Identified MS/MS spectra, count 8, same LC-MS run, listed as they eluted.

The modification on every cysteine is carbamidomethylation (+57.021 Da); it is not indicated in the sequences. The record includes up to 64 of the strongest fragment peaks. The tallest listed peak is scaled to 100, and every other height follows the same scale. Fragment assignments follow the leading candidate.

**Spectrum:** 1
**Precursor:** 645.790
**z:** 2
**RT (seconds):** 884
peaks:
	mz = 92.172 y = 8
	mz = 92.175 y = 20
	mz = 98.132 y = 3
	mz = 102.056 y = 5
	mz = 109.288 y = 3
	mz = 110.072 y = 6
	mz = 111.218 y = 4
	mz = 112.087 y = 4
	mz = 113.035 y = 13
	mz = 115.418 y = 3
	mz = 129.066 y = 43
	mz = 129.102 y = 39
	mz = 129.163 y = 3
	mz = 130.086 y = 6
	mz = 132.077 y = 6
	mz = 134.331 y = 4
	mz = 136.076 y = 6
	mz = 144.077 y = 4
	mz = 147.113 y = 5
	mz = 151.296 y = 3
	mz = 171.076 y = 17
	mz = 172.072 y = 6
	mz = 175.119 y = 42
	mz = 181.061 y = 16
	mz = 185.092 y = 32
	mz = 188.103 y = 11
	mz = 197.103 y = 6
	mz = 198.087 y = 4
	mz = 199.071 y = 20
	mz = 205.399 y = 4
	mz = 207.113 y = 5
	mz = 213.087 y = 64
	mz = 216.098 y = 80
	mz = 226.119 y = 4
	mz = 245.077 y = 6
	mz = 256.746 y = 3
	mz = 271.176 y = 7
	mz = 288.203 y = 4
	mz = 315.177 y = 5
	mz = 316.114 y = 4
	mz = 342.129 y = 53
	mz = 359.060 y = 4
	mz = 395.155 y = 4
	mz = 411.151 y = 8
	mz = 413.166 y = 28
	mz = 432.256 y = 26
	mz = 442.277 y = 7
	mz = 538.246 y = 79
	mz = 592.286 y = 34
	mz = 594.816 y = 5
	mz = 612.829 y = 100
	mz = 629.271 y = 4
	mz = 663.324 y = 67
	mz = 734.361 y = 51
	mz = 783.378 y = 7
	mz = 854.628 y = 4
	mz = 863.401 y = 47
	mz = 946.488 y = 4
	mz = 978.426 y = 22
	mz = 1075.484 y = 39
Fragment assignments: 175.119 (y1); 288.203 (y2); 432.256 (y4); 592.286 (y5); 663.324 (y6); 734.361 (y7); 863.401 (y8); 978.426 (y9); 1075.484 (y10); 538.246 (y10(2+)); 216.098 (b2); 271.176 (y2-NH3); 198.087 (b2-H2O); 199.071 (b2-NH3); 411.151 (b4-NH3); 188.103 (a2); 185.092 (PD-CO internal); 213.087 (PD internal); 245.077 (DE internal); 316.114 (DEA internal); 342.129 (PDE internal); 413.166 (PDEA internal); 102.056 (immonium E); 112.087 (immonium R-NH3)
Rank 1: TNPDEAACGSLR [99%]
Intensity explained: 66% | Backbone bonds with an ion: 9 of 11 | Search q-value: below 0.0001 | Taxon: Aliivibrio salmonicida | Neutral mass: 1289.565 Da

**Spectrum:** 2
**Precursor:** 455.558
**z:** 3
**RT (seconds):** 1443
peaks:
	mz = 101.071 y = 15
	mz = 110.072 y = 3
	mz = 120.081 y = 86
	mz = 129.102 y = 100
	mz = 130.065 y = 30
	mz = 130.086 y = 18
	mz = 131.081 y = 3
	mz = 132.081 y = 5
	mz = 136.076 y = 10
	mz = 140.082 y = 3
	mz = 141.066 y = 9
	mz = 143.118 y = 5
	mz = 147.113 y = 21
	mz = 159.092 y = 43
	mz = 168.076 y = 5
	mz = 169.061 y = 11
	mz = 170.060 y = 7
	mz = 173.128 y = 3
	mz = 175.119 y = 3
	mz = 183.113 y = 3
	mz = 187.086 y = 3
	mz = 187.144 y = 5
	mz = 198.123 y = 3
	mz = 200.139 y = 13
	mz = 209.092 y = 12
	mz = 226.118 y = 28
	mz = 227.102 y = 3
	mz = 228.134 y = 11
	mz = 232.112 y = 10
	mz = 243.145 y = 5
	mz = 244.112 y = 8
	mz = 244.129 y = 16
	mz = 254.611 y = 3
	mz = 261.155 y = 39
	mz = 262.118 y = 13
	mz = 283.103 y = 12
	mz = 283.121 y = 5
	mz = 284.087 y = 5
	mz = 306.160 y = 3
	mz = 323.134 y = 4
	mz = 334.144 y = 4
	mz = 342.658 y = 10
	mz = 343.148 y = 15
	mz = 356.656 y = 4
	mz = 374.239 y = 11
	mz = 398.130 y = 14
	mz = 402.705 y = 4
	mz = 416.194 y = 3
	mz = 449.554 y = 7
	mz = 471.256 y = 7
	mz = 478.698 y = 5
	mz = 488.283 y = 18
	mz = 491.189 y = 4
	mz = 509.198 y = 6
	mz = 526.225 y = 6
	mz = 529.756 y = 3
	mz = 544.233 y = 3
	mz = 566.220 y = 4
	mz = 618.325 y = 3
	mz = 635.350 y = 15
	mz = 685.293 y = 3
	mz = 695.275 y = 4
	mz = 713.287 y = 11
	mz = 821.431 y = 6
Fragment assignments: 147.113 (y1); 261.155 (y2); 131.081 (y2(2+)); 374.239 (y3); 488.283 (y4); 635.350 (y5); 821.431 (y6); 544.233 (b5); 129.102 (y1-H2O); 130.086 (y1-NH3); 243.145 (y2-H2O); 244.129 (y2-NH3); 471.256 (y4-NH3); 618.325 (y5-NH3); 402.705 (y6-NH3(2+)); 168.076 (b2-H2O); 169.061 (b2-NH3); 283.103 (b3-H2O); 284.087 (b3-NH3); 398.130 (b4-H2O); 526.225 (b5-H2O); 713.287 (b6-NH3); 356.656 (b6-H2O(2+)); 101.071 (a1); 449.554 (prec-H2O(3+)); 200.139 (NI-CO internal); 228.134 (NI internal); 262.118 (FN internal); 120.081 (immonium F); 159.092 (immonium W)
Rank 1: QGDDKWFNINK [99%]
Intensity explained: 69% | Backbone bonds with an ion: 6 of 10 | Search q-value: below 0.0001 | Taxon: Aliivibrio salmonicida | Neutral mass: 1363.652 Da

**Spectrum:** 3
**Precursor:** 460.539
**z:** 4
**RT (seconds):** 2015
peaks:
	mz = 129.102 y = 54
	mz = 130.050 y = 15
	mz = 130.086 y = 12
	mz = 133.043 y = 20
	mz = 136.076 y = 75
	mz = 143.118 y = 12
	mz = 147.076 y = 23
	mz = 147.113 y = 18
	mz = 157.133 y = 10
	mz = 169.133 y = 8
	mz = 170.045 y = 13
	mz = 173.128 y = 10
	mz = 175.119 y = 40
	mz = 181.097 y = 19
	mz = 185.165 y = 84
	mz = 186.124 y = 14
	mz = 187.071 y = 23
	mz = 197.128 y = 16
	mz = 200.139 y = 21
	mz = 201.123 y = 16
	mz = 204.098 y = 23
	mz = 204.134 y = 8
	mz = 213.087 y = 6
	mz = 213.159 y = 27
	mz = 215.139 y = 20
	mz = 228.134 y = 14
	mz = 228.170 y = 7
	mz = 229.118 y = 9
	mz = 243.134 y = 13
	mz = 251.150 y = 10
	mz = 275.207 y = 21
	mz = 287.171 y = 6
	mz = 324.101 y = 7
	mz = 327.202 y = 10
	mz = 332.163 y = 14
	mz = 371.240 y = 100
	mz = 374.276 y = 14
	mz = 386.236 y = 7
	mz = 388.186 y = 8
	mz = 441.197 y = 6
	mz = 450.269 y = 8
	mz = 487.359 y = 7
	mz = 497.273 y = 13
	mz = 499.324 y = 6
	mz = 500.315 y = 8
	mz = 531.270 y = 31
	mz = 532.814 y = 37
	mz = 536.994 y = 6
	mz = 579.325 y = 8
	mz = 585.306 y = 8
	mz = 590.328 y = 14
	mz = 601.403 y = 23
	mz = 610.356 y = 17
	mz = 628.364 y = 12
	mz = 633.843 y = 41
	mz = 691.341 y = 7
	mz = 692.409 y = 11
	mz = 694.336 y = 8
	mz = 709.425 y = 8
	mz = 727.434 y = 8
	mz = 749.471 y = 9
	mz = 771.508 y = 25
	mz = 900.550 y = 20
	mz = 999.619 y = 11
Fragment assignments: 147.113 (y1); 275.207 (y2); 374.276 (y3); 487.359 (y4); 601.403 (y5); 771.508 (y7); 900.550 (y8); 999.619 (y9); 500.315 (y9(2+)); 749.471 (y14(2+)); 213.159 (b2); 628.364 (b6); 727.434 (b7); 129.102 (y1-H2O); 130.086 (y1-NH3); 610.356 (b6-H2O); 709.425 (b7-H2O); 185.165 (a2); 287.171 (TGK internal); 327.202 (NLV internal); 386.236 (TGKV internal)
Rank 1: VLETGKVIVEGINLVKK [99%]
Intensity explained: 34% | Backbone bonds with an ion: 12 of 16 | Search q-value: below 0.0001 | Taxon: Aliivibrio salmonicida | Neutral mass: 1838.127 Da

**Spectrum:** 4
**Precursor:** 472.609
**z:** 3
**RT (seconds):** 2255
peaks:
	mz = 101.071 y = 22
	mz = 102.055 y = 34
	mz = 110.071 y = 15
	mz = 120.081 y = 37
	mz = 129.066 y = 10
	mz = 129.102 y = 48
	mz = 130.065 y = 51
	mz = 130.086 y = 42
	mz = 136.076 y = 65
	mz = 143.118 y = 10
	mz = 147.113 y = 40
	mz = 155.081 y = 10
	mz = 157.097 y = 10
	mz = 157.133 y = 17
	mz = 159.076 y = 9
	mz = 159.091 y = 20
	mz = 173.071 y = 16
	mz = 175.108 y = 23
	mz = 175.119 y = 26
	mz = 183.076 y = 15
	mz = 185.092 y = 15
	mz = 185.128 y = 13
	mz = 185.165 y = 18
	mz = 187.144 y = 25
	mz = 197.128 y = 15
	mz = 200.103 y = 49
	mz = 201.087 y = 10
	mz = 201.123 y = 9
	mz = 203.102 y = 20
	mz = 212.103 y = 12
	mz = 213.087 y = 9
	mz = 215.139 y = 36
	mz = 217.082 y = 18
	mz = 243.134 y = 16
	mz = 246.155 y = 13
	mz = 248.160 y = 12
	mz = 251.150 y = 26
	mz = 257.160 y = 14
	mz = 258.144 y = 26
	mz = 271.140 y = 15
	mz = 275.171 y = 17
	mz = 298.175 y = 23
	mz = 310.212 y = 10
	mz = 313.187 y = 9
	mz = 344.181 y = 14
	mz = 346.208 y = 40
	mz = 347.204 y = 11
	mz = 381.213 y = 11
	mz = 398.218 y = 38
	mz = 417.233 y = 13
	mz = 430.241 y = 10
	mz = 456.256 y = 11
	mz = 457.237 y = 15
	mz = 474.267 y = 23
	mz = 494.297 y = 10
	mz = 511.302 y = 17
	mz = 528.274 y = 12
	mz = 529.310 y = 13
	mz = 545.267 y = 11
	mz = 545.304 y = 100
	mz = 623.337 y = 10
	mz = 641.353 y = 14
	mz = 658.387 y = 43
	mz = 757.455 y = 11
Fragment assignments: 147.113 (y1); 275.171 (y2); 346.208 (y3); 474.267 (y4); 545.304 (y5); 658.387 (y6); 757.455 (y7); 203.102 (b2); 417.233 (b4); 129.102 (y1-H2O); 130.086 (y1-NH3); 257.160 (y2-H2O); 258.144 (y2-NH3); 456.256 (y4-H2O); 457.237 (y4-NH3); 528.274 (y5-NH3); 185.092 (b2-H2O); 298.175 (b3-H2O); 641.353 (b6-H2O); 175.108 (a2); 271.140 (AQA internal); 313.187 (IAQ internal); 344.181 (TLE internal); 101.071 (immonium Q); 102.055 (immonium E)
Rank 1: TTLTLEVIAQAQK [99%]
Intensity explained: 47% | Backbone bonds with an ion: 9 of 12 | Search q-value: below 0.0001 | Taxon: Aliivibrio salmonicida | Neutral mass: 1414.805 Da

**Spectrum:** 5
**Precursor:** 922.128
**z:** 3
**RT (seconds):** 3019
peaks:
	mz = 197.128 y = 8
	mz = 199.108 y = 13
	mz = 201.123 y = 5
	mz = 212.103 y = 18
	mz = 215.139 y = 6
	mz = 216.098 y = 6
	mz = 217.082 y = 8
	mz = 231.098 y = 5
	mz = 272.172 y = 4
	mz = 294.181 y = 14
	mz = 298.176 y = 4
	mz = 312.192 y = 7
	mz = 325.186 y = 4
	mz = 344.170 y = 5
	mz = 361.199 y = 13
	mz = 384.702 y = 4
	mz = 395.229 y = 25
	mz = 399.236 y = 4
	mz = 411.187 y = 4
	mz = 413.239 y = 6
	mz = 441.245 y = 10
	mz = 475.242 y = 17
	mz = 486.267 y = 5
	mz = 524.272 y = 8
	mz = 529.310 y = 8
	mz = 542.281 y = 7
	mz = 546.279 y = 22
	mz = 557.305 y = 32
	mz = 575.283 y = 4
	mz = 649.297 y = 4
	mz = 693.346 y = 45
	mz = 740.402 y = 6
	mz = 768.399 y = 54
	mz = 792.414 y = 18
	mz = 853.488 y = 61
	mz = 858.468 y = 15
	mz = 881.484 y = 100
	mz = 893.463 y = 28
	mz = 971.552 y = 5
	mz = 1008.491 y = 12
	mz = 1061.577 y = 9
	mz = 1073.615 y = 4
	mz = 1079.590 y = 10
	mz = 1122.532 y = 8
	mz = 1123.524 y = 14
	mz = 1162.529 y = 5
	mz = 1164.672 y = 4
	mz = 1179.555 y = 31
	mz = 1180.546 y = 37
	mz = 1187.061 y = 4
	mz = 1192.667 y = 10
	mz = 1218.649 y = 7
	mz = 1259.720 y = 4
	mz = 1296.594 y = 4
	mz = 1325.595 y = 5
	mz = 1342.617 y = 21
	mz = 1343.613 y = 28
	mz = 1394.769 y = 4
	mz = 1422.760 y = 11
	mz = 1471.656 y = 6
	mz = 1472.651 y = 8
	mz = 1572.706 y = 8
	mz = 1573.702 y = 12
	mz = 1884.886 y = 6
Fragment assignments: 361.199 (y2); 475.242 (y3); 546.279 (y4); 693.346 (y5); 792.414 (y6); 893.463 (y7); 1008.491 (y8); 1122.532 (y9); 1179.555 (y10); 1342.617 (y11); 1471.656 (y12); 1572.706 (y13); 399.236 (b3); 486.267 (b4); 557.305 (b5); 768.399 (b7); 384.702 (b7(2+)); 881.484 (b8); 441.245 (b8(2+)); 1079.590 (b10); 1192.667 (b11); 1422.760 (b13); 344.170 (y2-NH3); 1162.529 (y10-NH3); 1325.595 (y11-NH3); 1061.577 (b10-H2O); 529.310 (a5); 740.402 (a7); 853.488 (a8); 1164.672 (a11); 1394.769 (a13); 197.128 (TL-H2O internal); 199.108 (PT internal); 201.123 (TV internal); 212.103 (PN internal); 215.139 (TL internal); 217.082 (ES internal); 231.098 (TE internal); 294.181 (IPT-H2O internal); 312.192 (IPT internal); 325.186 (PNI internal); 413.239 (PTLT internal); 542.281 (PTLTE internal); 1343.613 (y11 13C); 1472.651 (y12 13C); 1573.702 (y13 13C)
Rank 1: RLESAPNIPTLTEYGNDTVFANWR [99%]
Intensity explained: 82% | Backbone bonds with an ion: 18 of 23 | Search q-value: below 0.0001 | Taxon: Aliivibrio salmonicida | Neutral mass: 2763.362 Da

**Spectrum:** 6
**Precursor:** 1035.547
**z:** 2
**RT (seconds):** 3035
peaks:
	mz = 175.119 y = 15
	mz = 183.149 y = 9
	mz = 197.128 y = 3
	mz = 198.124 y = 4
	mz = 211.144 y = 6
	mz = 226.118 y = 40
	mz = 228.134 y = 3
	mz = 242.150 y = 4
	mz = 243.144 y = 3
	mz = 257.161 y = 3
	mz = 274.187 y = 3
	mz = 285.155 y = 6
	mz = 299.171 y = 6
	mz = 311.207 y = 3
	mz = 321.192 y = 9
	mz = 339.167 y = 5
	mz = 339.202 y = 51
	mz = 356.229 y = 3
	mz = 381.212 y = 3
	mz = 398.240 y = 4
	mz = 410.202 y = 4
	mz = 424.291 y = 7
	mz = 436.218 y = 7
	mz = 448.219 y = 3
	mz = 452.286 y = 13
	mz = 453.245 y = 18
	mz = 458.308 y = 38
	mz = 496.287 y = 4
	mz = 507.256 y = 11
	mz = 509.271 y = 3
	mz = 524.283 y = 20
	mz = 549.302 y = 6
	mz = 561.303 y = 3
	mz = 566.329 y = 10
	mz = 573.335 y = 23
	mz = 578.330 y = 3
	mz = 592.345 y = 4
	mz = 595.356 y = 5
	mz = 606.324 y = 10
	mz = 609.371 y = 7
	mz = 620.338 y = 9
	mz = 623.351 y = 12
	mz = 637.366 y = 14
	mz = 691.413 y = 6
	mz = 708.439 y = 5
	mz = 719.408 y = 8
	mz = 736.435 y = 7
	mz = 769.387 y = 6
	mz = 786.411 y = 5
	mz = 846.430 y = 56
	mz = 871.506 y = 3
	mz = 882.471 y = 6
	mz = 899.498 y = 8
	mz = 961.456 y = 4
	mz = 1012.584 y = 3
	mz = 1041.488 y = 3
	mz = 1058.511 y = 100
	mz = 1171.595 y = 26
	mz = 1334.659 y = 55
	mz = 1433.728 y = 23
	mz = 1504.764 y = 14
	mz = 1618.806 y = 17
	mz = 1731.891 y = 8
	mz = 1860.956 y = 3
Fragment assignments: 175.119 (y1); 274.187 (y2); 458.308 (y4); 573.335 (y5); 846.430 (y8); 961.456 (y9); 1058.511 (y10); 1171.595 (y11); 1334.659 (y12); 1433.728 (y13); 1504.764 (y14); 1618.806 (y15); 1731.891 (y16); 211.144 (b2); 339.202 (b3); 452.286 (b4); 566.329 (b5); 637.366 (b6); 736.435 (b7); 899.498 (b8); 1012.584 (b9); 257.161 (y2-NH3); 1041.488 (y10-NH3); 321.192 (b3-H2O); 549.302 (b5-NH3); 620.338 (b6-NH3); 719.408 (b7-NH3); 882.471 (b8-NH3); 183.149 (a2); 311.207 (a3); 424.291 (a4); 609.371 (a6); 708.439 (a7); 871.506 (a8); 198.124 (PQ-CO internal); 226.118 (PQ internal); 228.134 (LN internal); 242.150 (QL internal); 285.155 (NAV internal); 299.171 (LNA internal); 398.240 (LNAV internal); 448.219 (NAVY internal); 453.245 (PQLN internal); 524.283 (PQLNA internal); 623.351 (PQLNAV internal)
Rank 1: LPQLNAVYIPDGTDDALVR [99%]
Intensity explained: 88% | Backbone bonds with an ion: 14 of 18 | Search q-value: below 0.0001 | Taxon: Aliivibrio salmonicida | Neutral mass: 2069.079 Da

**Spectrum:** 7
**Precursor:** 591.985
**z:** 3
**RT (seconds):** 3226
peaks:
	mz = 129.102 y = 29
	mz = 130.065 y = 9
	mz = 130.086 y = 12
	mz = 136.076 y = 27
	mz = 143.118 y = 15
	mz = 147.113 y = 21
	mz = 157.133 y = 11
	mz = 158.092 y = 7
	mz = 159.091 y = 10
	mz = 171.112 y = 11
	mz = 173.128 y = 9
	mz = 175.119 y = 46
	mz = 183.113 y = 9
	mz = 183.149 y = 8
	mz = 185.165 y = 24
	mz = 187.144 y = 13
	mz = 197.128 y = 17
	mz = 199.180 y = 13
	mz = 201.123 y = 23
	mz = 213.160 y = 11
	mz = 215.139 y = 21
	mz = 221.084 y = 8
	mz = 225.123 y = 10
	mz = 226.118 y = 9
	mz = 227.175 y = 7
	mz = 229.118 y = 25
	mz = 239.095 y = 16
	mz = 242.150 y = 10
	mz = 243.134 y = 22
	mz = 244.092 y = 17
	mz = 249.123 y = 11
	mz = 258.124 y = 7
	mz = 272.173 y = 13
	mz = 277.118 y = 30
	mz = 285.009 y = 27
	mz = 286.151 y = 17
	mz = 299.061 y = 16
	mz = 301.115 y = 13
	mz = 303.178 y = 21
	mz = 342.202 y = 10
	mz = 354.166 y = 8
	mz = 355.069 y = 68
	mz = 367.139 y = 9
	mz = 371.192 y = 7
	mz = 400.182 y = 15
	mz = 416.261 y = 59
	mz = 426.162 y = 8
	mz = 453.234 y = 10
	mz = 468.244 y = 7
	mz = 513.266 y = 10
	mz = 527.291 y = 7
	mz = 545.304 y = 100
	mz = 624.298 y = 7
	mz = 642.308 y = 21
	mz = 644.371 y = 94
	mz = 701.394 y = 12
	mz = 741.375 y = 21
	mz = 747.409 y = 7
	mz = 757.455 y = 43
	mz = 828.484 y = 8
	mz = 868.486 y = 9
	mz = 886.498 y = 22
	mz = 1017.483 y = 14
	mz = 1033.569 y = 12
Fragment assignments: 175.119 (y1); 303.178 (y2); 416.261 (y3); 545.304 (y4); 644.371 (y5); 757.455 (y6); 886.498 (y7); 1033.569 (y8); 400.182 (b4); 513.266 (b5); 642.308 (b6); 741.375 (b7); 1017.483 (b9); 158.092 (y1-NH3); 286.151 (y2-NH3); 527.291 (y4-H2O); 868.486 (y7-H2O); 624.298 (b6-H2O); 129.102 (a2); 185.165 (IV-CO internal); 201.123 (EV-CO internal); 213.160 (IV internal); 215.139 (IE-CO internal); 225.123 (IE-H2O internal); 229.118 (EV internal); 242.150 (QI internal); 243.134 (IE internal); 244.092 (DQ internal); 249.123 (FE-CO internal); 277.118 (FE internal); 301.115 (GDQ internal); 342.202 (IEV internal); 371.192 (QIE internal)
Rank 1: VGDQIEVFEIVEIQR [99%]
Intensity explained: 65% | Backbone bonds with an ion: 11 of 14 | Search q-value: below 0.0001 | Taxon: Aliivibrio salmonicida | Neutral mass: 1772.933 Da

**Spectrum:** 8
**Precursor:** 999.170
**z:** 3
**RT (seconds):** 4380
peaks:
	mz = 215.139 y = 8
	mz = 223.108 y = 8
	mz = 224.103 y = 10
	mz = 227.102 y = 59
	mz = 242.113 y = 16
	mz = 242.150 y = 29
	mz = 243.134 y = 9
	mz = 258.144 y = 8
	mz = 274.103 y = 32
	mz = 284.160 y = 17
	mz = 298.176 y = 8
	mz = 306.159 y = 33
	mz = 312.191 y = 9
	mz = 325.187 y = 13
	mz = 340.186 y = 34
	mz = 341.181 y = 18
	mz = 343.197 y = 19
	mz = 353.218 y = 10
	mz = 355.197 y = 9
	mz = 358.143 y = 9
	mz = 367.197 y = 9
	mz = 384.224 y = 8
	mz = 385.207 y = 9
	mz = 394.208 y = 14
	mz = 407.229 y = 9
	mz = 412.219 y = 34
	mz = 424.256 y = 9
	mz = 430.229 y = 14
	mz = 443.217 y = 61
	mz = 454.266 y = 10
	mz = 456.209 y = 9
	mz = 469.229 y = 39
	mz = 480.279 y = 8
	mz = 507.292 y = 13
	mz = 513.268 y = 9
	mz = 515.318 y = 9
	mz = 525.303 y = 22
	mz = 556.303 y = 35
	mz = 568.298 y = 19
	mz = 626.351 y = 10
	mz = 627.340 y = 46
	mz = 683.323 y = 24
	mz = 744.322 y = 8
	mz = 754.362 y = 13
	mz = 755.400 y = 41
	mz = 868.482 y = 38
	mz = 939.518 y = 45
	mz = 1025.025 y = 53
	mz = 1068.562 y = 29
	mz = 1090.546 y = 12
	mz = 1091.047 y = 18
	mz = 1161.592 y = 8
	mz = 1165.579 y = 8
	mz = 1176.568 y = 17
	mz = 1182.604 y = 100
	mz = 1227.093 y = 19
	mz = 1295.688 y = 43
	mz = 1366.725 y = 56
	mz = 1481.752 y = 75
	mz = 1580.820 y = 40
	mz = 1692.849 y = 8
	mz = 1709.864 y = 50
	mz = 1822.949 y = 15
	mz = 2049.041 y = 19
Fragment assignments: 306.159 (y2); 443.217 (y3); 556.303 (y4); 627.340 (y5); 755.400 (y6); 868.482 (y7); 939.518 (y8); 1068.562 (y9); 1182.604 (y10); 1295.688 (y11); 1366.725 (y12); 1481.752 (y13); 1580.820 (y14); 1709.864 (y15); 1822.949 (y16); 2049.041 (y18); 1025.025 (y18(2+)); 1090.546 (y19(2+)); 1176.568 (y21(2+)); 1227.093 (y22(2+)); 242.150 (b3); 343.197 (b4); 430.229 (b5); 1165.579 (y10-NH3); 1692.849 (y15-NH3); 325.187 (b4-H2O); 412.219 (b5-H2O); 525.303 (b6-H2O); 626.351 (b7-H2O); 215.139 (LT internal); 227.102 (PE internal); 243.134 (EI internal); 274.103 (TGD internal); 340.186 (PEI internal); 358.143 (MPE internal); 384.224 (ALQA internal); 469.229 (PEIE internal); 568.298 (PEIEV internal); 683.323 (PEIEVD internal); 1091.047 (y19(2+) 13C)
Rank 1: GIATSLTGDMPEIEVDAINEALQALHMR [99%]
Intensity explained: 83% | Backbone bonds with an ion: 22 of 27 | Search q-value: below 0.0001 | Taxon: Aliivibrio salmonicida | Neutral mass: 2994.488 Da

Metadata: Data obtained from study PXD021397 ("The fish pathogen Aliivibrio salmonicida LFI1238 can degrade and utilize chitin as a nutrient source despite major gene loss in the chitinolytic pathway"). The sample comes from Aliivibrio salmonicida LFI1238. Conditions of this sample: strain: LFI1238; medium: minimal medium with 1% beta-chitin as sole carbon source; time: mid-exponential phase. Enzyme: trypsin. Acquired on Q Exactive with HCD.